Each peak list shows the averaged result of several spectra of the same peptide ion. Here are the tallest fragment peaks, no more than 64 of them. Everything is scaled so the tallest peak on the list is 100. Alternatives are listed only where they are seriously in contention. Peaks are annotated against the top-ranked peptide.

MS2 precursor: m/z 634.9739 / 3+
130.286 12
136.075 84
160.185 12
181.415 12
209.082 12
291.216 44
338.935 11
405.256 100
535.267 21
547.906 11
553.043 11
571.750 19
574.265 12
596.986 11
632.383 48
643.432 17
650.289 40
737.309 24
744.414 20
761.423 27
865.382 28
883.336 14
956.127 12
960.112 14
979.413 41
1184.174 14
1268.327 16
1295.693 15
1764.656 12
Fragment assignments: y1 +K(+144.10) (291.216), y2 +N (405.256), y4 +NI (632.383), y5 +E (761.423), b3 +(+144.10)-FNE (535.267), b4 +D (650.289), b5 +S (737.309), b6 +Q (865.382), b7 +N (979.413), y5-NH3 (744.414), imm(Y) (136.075)
Sequence: (+144.10)-FNEDSQNYENINK(+144.10)
Assignment confidence: 99%
Molecular formula: C76[13C]6H123N21[15N]2O29; Theoretical neutral mass: 1901.8999 Da; Bond coverage: 9 of 12

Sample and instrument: The biological source of the sample is Plasmodium falciparum. These are HCD spectra.